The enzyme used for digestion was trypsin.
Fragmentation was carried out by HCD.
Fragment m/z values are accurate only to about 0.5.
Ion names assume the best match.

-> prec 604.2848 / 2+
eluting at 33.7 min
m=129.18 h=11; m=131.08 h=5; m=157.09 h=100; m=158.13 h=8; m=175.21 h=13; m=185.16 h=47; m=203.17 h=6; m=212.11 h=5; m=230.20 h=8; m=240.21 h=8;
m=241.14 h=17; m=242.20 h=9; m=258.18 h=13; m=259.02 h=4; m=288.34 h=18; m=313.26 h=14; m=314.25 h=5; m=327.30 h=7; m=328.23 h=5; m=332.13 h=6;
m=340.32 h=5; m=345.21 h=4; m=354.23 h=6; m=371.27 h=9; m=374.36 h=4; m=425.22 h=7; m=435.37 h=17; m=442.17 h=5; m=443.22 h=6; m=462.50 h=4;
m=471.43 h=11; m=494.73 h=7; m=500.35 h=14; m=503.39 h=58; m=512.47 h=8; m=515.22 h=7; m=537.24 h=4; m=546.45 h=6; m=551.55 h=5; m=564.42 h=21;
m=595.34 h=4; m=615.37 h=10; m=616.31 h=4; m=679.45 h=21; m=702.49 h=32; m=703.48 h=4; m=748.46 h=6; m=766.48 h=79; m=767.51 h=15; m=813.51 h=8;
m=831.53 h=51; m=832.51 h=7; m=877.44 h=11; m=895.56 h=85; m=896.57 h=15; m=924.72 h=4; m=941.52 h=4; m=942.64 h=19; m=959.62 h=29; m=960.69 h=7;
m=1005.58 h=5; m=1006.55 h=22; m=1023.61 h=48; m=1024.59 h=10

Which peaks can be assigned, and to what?
ion	m/z
a2 or y1-18	157.09
y1	175.21
b2	185.16
y2	288.34
b3	313.26
y5^2	340.32
b4-17	425.22
y3	435.37
y8-18^2	503.39
y4-18	546.45
y4	564.42
y5	679.45
y6-18	748.46
y6	766.48
y6 isotope	767.51
y7-18	877.44
y7	895.56
y7 isotope	896.57
y8-17	1006.55
y8	1023.61
y8 isotope	1024.59

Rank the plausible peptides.
ALQESDEM[+15.9949]LR, 0.99

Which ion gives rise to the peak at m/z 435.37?
m/z 435.37 is y3: the last 3 residues (MLR), charge 1+.

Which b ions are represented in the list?
b2 and b3.